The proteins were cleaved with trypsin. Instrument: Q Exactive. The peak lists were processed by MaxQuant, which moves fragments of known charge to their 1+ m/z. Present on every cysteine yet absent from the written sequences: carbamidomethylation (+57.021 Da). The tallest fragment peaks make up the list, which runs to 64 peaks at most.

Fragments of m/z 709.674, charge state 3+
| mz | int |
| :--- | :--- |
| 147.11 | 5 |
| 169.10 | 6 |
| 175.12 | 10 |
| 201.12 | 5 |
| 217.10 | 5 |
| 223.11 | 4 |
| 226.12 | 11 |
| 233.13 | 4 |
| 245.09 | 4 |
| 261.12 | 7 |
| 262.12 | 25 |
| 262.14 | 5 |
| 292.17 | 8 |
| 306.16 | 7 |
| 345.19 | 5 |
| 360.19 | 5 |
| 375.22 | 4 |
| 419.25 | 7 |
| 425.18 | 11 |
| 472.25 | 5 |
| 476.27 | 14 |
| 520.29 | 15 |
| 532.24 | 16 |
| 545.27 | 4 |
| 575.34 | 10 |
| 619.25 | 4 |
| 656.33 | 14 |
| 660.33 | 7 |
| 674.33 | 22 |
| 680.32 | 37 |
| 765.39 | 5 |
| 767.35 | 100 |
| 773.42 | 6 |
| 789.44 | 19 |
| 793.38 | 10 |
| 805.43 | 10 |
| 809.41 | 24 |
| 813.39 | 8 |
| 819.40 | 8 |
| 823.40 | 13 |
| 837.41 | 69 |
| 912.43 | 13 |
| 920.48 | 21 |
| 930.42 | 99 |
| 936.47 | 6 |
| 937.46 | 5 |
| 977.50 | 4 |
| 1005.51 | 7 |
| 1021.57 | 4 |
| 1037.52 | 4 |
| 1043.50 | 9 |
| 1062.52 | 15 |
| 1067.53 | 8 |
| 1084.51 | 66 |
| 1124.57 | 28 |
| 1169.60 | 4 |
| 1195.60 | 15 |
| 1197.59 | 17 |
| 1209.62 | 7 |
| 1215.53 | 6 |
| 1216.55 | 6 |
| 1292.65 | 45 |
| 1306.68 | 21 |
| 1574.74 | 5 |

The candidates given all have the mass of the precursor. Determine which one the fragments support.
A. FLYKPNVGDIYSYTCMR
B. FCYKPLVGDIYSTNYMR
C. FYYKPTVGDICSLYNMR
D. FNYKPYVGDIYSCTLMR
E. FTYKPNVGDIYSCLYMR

Option: D; peptide: FNYKPYVGDIYSCTLMR.

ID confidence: 0.99
Peak assignments: y1 = 175.12, PY-CO internal = 233.13, b2-NH3 = 245.09, PY internal = 261.12, b2 = 262.12, YK internal = 292.17, y2 = 306.16, PYV internal = 360.19, y3 = 419.25, b3 = 425.18, y4 = 520.29, PYVGD internal = 532.24, y5 = 680.32, y6 = 767.35, b6 = 813.39, y7 = 930.42, y8 = 1043.50, b9 = 1084.51, a10 = 1169.60, b10 = 1197.59, y10 = 1215.53, y13 = 1574.74